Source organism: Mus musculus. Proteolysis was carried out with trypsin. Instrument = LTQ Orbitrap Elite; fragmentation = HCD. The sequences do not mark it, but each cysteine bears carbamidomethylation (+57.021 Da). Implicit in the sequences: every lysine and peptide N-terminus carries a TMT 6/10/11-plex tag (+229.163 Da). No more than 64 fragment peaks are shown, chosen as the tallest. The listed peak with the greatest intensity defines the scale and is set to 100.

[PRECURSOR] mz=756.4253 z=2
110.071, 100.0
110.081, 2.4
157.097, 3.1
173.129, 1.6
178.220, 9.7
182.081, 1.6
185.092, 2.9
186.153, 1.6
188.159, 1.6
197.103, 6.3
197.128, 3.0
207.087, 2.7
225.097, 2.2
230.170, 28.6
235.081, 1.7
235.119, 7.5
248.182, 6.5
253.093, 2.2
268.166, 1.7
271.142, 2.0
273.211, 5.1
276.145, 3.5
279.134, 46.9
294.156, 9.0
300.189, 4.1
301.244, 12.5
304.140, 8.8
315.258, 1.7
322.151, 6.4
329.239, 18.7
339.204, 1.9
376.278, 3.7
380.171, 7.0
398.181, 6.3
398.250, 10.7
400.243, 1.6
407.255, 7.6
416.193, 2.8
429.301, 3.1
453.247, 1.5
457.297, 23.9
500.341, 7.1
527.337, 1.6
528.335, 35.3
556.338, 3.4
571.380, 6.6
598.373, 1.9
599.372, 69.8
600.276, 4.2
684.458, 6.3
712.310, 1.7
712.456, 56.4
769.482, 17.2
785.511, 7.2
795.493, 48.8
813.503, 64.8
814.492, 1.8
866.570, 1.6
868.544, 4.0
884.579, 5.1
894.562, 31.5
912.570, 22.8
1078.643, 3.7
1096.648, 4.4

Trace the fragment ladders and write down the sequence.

In neutral form, the 2+ precursor at m/z 756.4253 has a mass of 1510.836 Da.

The y-ion series, read from the C-terminus, with a start of 19.018 (water plus a proton):
y1 182.081: +163.063 = Y
y2 279.134: +97.053 = P
y3 416.193: +137.059 = H
y5 600.276: +184.083 = a gap (could be P + S, in either order)
Taking the last y ion from MH+ leaves 911.57 = a gap of unknown composition

In the b series, reading runs from the N-terminus and begins at a proton (1.007):
b1 329.239: +328.232 = V with the terminal +229.16
b2 457.297: +128.058 = Q
b3 528.335: +71.038 = A
b4 599.372: +71.037 = A
b5 712.456: +113.084 = L/I
b6 813.503: +101.047 = T
b7 912.570: +99.067 = V
b9 1096.648: +184.078 = a gap (could be P + S, in either order)
MH+ - H2O - last b ion: 397.18 = a gap of unknown composition

Reading, N- to C-terminus: VQAALTV[gap 184.078]HPY (unresolved stretches are given as masses). Leu and Ile weigh the same, so both are written L.

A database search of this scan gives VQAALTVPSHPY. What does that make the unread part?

PS weighs 184.085, for the gap of 184.078.
Total: 1510.835 Da calculated, 1510.836 Da from the precursor.

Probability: 99%
What each peak is:
ion	m/z
imm(H)	110.071
b4	599.372
b6	813.503
b5	712.456
b6-H2O	795.493
y2	279.134
b3	528.335
b7-H2O	894.562
cleaved tag	230.170
b2	457.297
b7	912.570
b1	329.239
a1	301.244
internal-PSH-H2O	304.140
internal-HP	235.119
a6	785.511
a3	500.341
a4	571.380
internal-PSH	322.151
a5	684.458
y3-H2O	398.181
internal-SH-CO	197.103
a7	884.579
b9	1096.648
y5	600.276
b9-H2O	1078.643
internal-PS-CO	157.097
a2	429.301
internal-VP	197.128
internal-PS	185.092
y3	416.193
internal-SH-H2O	207.087
internal-SH	225.097
internal-QAA	271.142
y1	182.081